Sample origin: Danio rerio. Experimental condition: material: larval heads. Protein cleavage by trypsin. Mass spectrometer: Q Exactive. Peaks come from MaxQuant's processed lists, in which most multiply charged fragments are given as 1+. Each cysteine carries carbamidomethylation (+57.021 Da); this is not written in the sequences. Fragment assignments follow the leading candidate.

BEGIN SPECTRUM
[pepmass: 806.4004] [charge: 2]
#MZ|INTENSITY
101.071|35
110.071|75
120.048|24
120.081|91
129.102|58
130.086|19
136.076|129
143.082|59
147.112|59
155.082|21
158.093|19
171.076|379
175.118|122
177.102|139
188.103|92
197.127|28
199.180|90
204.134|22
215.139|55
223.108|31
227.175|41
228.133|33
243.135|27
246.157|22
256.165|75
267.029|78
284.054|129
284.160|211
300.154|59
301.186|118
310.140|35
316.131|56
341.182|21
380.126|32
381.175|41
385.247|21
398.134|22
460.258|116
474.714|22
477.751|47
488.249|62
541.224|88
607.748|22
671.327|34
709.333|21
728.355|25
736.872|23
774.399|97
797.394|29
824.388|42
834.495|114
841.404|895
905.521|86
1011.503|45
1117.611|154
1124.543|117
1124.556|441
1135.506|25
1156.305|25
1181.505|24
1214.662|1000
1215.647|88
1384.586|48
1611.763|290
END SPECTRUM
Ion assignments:
y1 +R 175.12
y2 +A 246.16
y7 834.50
y8 +A 905.52
y10 +PD 1117.61
y11 +P 1214.66
b3 +YSM[Oxidation] 398.13
y1-NH3 158.09
b3-H2O 380.13
a2 223.11
p-CH4SO^2+ 774.40
p-H2O^2+ 797.39
internal PPD 310.14
internal PPDA 381.18
imm Q 101.07
imm H 110.07
imm Y 136.08
Suggested sequence: YSM[Oxidation]PPDAPHLLQAR
Confidence: 90%
Chemical formula: C71H110N20O21S
Error: -0.8 ppm
Backbone bonds with an ion: 6 of 13
Source protein: Nebulin isoform X1 (neb, A0AC58GGB3)
Position in protein: 756-769
Organism: Danio rerio
Precursor neutral mass: 1610.786 Da
Order taken from the database: Y1-M3, P5-D6, P8-Q12